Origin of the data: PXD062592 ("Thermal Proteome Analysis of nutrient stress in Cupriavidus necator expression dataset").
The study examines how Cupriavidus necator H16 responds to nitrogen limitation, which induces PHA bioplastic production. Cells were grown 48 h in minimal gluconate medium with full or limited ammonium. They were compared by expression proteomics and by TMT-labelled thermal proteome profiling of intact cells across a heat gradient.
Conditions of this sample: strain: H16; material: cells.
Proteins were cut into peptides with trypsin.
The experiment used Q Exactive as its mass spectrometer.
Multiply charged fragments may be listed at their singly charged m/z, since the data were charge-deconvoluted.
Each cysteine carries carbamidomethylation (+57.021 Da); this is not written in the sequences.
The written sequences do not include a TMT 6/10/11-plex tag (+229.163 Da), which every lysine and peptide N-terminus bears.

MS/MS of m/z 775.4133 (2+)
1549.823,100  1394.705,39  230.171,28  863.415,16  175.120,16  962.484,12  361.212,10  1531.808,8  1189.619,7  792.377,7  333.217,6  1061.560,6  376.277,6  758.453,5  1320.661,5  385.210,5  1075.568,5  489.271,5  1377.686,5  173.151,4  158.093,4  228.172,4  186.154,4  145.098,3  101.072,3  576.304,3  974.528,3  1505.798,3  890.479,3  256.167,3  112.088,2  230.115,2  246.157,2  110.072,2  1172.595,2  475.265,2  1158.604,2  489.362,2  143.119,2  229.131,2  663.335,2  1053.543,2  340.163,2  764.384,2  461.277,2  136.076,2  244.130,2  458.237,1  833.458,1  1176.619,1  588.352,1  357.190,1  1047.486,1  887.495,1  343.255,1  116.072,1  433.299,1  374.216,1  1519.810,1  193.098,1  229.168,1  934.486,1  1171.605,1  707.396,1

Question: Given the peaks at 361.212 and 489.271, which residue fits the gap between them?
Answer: The spacing of 128.059 matches glutamine (Q), whose residue mass is 128.059.

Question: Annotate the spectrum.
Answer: {"y1 +R": 175.12, "y2 +A": 246.16, "y3 +Q": 374.22, "y4 +T": 475.27, "y5 +L": 588.35, "y7 +AV": 758.45, "y8 +E": 887.50, "y9 +S": 974.53, "y10 +S": 1061.56, "y11 +Q": 1189.62, "b1 +M": 361.21, "b2 +Q": 489.27, "b3 +S": 576.30, "b4 +S": 663.34, "b5 +E": 792.38, "b6 +A": 863.42, "b7 +V": 962.48, "b8 +L": 1075.57, "b9 +T": 1176.62, "y1-NH3": 158.09, "y2-NH3": 229.13, "y3-NH3": 357.19, "y4-NH3": 458.24, "y11-H2O": 1171.61, "y11-NH3": 1172.60, "b9-H2O": 1158.60, "a1": 333.22, "a2": 461.28, "a5": 764.38, "a7": 934.49, "prec": 1549.82, "Q immonium": 101.07, "R-NH3 immonium": 112.09, "intact tag": 230.17}

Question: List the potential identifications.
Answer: MQSSEAVLTQAR
Match probability: 0.99
Could also be: n/a

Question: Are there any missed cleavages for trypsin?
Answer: None present.